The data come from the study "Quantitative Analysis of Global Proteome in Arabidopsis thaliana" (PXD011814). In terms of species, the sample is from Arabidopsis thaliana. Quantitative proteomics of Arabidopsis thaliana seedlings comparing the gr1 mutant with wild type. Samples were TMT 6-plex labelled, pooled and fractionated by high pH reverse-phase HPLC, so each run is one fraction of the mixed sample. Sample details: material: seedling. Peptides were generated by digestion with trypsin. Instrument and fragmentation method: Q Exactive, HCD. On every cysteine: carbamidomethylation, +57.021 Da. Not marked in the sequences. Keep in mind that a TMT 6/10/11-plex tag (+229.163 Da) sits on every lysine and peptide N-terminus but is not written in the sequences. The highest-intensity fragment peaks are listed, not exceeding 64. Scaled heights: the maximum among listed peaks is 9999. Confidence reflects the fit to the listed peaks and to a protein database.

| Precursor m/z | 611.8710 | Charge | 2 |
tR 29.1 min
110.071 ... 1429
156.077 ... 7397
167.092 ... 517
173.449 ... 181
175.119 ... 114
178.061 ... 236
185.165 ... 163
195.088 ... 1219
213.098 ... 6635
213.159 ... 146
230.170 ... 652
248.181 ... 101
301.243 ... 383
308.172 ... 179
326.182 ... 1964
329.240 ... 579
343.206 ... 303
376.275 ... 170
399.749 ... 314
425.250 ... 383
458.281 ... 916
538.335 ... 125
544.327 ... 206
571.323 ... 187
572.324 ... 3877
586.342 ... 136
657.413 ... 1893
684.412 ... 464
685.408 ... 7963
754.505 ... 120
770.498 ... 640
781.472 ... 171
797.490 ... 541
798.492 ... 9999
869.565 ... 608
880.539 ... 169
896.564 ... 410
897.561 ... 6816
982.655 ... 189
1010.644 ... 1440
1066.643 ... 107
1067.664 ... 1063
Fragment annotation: {"156.077": "y1", "213.098": "y2", "326.182": "y3", "425.250": "y4", "538.335": "y5", "329.240": "b1", "458.281": "b2", "572.324": "b3", "685.408": "b4", "798.492": "b5", "897.561": "b6", "1010.644": "b7", "1067.664": "b8", "195.088": "y2-H2O", "308.172": "y3-H2O", "781.472": "b5-NH3", "880.539": "b6-NH3", "301.243": "a1", "544.327": "a3", "657.413": "a4", "770.498": "a5", "869.565": "a6", "982.655": "a7", "185.165": "LV-CO internal", "213.159": "LV internal", "110.071": "imm H", "230.170": "tag ion"}
Best hit: VENILVIGH, probability 0.99
Modified residues: only the fixed ones; Share of listed intensity explained: 94%; Bond coverage: 8 of 8; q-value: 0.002; Measured neutral mass: 1221.727 Da; Termini: one end was not made by the enzyme; Order not fixed by the main ion series: none